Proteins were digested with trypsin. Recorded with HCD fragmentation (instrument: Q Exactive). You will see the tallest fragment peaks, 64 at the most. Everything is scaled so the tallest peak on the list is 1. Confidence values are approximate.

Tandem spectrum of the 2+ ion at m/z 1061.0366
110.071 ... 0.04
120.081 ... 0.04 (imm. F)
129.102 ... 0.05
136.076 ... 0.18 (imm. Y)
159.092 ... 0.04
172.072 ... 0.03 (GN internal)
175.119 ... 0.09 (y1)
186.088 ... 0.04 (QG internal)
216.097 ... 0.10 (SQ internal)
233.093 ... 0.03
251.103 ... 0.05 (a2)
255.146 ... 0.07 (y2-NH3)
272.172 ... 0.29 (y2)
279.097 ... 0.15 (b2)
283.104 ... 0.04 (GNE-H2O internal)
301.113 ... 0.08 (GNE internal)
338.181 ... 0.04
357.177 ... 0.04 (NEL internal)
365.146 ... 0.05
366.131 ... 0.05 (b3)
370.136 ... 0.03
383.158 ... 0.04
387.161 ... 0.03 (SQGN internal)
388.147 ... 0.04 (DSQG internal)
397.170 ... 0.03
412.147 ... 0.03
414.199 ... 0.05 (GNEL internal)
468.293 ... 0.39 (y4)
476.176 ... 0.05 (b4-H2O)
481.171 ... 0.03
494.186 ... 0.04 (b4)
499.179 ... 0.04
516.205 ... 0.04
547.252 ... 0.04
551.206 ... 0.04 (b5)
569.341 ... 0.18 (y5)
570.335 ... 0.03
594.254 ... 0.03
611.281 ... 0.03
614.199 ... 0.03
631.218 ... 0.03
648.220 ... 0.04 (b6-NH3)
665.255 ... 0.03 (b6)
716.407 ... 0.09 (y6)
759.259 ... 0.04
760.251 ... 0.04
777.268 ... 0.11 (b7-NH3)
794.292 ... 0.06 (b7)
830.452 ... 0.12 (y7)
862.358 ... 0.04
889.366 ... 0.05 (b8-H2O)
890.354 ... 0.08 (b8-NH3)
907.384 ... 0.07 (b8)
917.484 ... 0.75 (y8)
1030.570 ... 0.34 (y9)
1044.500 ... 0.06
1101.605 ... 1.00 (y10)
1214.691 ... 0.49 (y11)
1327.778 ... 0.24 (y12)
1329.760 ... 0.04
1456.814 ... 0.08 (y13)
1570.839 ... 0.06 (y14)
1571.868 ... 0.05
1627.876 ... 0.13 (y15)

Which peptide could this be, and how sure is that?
{"YDSQGNELIAISNFTPVPR": "99%"}

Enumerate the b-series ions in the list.
b2, b3, b4, b5, b6, b7 and b8.

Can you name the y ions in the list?
y1, y2, y4, y5, y6, y7, y8, y9, y10, y11, y12, y13, y14 and y15.